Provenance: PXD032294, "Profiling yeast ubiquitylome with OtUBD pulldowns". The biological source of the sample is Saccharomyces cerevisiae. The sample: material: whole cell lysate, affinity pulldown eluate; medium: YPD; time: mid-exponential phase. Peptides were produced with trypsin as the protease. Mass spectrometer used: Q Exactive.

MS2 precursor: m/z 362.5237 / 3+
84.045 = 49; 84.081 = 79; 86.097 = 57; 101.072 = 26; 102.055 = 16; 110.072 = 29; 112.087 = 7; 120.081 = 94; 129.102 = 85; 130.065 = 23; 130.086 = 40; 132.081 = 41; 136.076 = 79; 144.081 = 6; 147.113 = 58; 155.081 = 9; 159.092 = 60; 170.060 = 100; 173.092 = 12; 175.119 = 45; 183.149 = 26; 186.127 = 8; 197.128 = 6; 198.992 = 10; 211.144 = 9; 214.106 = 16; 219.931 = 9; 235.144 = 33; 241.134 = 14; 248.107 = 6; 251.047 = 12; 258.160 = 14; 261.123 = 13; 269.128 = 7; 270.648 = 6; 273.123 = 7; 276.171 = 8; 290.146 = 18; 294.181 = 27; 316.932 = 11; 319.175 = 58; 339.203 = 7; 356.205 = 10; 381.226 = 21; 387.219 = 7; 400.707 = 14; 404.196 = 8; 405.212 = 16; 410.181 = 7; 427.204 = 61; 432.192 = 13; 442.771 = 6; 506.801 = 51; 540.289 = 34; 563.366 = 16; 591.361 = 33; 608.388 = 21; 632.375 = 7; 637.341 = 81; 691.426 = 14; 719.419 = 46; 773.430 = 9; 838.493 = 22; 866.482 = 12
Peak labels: 175.12 y1, 290.15 y2, 427.20 y3, 214.11 y3++, 540.29 y4, 270.65 y4++, 637.34 y5, 319.18 y5++, 400.71 y6++, 273.12 y2-NH3, 410.18 y3-NH3, 258.16 a2, 86.10 L/I immonium, 110.07 H immonium, 112.09 R-NH3 immonium, 136.08 Y immonium, 159.09 W immonium
Top candidate: WVYPLHDR
Reliability: 0.99
Monoisotopic mass: 1084.5454 Da; Share of listed intensity explained: 34%; Residues whose order the peaks leave open: W1-V2